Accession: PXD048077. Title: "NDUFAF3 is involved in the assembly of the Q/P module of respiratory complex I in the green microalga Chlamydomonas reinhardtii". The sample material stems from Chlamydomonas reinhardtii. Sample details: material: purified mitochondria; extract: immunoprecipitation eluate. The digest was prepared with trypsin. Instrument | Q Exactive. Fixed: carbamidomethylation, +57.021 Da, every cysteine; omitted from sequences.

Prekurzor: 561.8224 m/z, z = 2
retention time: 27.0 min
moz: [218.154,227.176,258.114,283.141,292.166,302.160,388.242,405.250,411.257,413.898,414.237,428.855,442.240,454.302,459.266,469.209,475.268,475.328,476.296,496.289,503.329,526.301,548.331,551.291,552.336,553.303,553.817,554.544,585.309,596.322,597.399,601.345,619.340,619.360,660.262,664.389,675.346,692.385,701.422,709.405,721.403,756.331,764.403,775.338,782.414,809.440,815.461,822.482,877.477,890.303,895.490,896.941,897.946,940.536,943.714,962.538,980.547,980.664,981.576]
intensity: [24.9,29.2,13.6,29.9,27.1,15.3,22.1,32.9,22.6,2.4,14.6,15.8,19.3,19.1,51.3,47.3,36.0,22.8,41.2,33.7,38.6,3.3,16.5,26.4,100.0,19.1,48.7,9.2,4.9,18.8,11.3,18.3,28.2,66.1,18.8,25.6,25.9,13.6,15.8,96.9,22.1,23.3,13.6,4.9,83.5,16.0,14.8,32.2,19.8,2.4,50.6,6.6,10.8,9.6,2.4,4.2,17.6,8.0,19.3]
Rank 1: AASALLHGLNR
Confidence in the match: 99%
Molecular formula: C48H83N17O14
Mass error: -0.3 ppm
Matched intensity: 25%
Measured neutral mass: 1121.630 Da
Residues whose order the peaks leave open: S3-A4, L9-R11
Fragment annotation:
b4-H2O	283.141
b5	414.237
y4-NH3	442.240
y4	459.266
y10++	526.301
precursor-NH3++	553.303
y5	596.322
b7	664.389
y6-NH3	692.385
y6	709.405
b8	721.403
y7	822.482
y9-H2O	962.538
y9	980.547